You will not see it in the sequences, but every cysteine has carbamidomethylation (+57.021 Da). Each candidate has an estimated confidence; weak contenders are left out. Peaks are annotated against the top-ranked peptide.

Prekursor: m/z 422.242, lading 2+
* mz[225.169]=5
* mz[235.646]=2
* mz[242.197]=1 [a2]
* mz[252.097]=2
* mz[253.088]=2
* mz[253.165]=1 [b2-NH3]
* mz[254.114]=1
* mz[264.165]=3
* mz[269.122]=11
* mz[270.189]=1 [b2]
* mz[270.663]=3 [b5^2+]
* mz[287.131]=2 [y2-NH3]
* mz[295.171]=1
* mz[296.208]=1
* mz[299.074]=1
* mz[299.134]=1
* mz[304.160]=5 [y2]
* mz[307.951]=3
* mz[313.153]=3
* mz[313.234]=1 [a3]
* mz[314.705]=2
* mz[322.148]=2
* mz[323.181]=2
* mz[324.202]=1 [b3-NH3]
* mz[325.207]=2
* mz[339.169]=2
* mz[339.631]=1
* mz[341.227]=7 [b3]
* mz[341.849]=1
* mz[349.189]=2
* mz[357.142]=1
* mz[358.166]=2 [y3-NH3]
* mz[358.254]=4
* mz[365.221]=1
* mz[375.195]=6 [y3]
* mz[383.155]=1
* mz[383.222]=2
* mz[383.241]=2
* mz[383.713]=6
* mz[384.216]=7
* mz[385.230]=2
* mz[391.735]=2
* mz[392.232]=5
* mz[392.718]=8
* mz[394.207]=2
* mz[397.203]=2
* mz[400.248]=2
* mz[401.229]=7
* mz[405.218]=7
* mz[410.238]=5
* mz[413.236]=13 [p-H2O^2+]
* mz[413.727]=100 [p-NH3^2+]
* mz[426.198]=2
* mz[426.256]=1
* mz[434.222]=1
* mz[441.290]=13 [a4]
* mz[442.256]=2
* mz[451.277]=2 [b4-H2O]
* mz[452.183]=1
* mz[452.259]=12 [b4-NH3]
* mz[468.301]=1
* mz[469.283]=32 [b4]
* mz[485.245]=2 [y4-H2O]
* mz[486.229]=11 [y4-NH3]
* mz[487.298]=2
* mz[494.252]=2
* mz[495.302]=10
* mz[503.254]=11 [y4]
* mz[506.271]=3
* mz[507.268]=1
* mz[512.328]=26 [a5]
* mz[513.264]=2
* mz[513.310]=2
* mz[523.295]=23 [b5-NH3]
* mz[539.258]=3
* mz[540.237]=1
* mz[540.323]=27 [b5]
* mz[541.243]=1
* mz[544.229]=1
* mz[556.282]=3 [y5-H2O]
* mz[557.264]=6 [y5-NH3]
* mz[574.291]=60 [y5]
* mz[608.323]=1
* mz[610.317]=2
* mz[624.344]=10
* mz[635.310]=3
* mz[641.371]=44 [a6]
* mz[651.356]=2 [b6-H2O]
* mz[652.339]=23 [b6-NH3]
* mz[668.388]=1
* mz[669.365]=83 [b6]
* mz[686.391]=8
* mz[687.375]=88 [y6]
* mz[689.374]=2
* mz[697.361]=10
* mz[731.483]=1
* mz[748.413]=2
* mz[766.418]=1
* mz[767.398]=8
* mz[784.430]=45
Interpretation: RLAQAER
Confidence: confident, 99%
Mods: none; Theoretical neutral mass: 842.4722 Da; Bond coverage: 6 of 6; Neutral mass: 842.469 Da; Stretches of unproven order: none

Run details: Sample from Mycobacterium phage Bxb1. Recorded for this sample: material: purified phage particles; extract: SDS lysate, S-trap tryptic digest. Protease used: trypsin. Mass spectrometer used: timsTOF Pro 2.